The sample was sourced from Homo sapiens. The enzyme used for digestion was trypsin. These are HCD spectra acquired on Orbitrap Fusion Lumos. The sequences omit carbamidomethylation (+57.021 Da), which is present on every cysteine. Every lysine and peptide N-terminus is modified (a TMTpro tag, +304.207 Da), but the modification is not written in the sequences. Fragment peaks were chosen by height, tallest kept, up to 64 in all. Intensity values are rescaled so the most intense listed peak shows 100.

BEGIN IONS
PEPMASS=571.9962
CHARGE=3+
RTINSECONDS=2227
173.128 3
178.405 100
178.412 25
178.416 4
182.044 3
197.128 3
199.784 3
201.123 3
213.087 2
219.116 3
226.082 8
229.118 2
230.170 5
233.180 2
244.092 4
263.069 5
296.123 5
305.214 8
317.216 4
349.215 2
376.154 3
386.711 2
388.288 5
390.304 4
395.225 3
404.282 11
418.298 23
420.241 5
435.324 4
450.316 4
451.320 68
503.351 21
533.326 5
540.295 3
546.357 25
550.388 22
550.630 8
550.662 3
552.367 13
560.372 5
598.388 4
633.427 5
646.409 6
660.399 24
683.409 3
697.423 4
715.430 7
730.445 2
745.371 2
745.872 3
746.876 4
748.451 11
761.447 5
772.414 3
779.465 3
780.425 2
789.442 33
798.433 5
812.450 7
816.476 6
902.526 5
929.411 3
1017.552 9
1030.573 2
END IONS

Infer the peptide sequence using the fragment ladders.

The precursor's neutral mass is 1712.967 Da, given m/z 571.9962 and charge 3+.

y ladder as read from the C-terminus, with water plus a proton (19.018) as the base:
y1 451.320: +432.302 = K(+304.21)
y2 550.388: +99.068 = V
y3 697.423: +147.035 = M(+15.99)
y4 812.450: +115.027 = D
Whole peptide (MH+) minus the last y ion: 901.52 = a gap that this step does not resolve

b series, N-terminal end first, starting from the mass of a proton (1.007):
b1 418.298: +417.291 = L/I with the terminal +304.21
b2 546.357: +128.059 = Q
b3 660.399: +114.042 = N
b4 789.442: +129.043 = E
b5 902.526: +113.084 = L/I
b6 1017.552: +115.026 = D
Remaining mass between the last b ion and MH+ - H2O: 678.41 = a gap that this step does not resolve

The matching sequence is LQNELDM(+15.99)VK, which has a calculated mass of 1712.963 Da. Caveat: nothing in these steps tells L from I.

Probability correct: 99%
Fragment ions: 305.214 -> tag ion, 317.216 -> y(3)-CH4SO++, 349.215 -> y(3)++, 376.154 -> internal-LDM(+15.99), 390.304 -> a(1)+, 418.298 -> b(1)+, 451.320 -> y(1)+, 546.357 -> b(2)+, 550.388 -> y(2)+, 550.662 -> parent-CH4SO+++, 633.427 -> y(3)-CH4SO+, 660.399 -> b(3)+, 697.423 -> y(3)+, 748.451 -> y(4)-CH4SO+, 761.447 -> a(4)+, 772.414 -> b(4)-NH3+, 789.442 -> b(4)+, 812.450 -> y(4)+, 902.526 -> b(5)+, 1017.552 -> b(6)+